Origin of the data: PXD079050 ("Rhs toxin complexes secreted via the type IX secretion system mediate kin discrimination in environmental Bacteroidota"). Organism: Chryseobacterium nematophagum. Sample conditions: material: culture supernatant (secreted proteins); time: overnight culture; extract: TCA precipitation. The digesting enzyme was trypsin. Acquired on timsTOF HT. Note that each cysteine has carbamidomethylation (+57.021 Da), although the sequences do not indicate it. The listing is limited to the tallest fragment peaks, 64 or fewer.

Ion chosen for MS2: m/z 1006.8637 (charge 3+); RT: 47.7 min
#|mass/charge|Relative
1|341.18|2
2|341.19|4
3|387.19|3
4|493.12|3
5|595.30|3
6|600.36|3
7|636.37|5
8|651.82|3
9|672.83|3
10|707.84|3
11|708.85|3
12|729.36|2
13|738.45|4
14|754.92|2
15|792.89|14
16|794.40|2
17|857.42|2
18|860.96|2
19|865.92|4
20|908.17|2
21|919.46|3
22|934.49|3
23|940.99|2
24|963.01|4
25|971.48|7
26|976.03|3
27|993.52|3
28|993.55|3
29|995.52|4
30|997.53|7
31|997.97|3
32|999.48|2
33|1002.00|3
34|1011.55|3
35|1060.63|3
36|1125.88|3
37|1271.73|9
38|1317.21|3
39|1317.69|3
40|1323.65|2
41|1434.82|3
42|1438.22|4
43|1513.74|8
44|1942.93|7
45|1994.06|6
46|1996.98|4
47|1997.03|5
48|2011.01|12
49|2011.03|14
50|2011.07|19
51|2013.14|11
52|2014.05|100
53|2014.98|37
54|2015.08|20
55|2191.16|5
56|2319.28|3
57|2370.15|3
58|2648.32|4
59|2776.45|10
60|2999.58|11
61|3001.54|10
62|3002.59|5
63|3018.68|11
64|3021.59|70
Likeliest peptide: ELGSPSQ[Deamidated]KSDDGVLVAYPNPAKDYLIIK
Assignment confidence: 85%
Runners-up: something unlisted - 15%
PTMs: deamidation on Q7
Formula: C136H216N32O45
Precursor error: +3.2 ppm
Measured neutral mass: 3017.569 Da
Peak labels: 387.19 b4, 636.37 y11++, 707.84 b14++, 792.89 b16++, 1060.63 y9, 1271.73 y11, 1323.65 b25++, 1434.82 y12, 1513.74 b15, 2191.16 y20, 2319.28 y21, 2370.15 b23, 2776.45 y26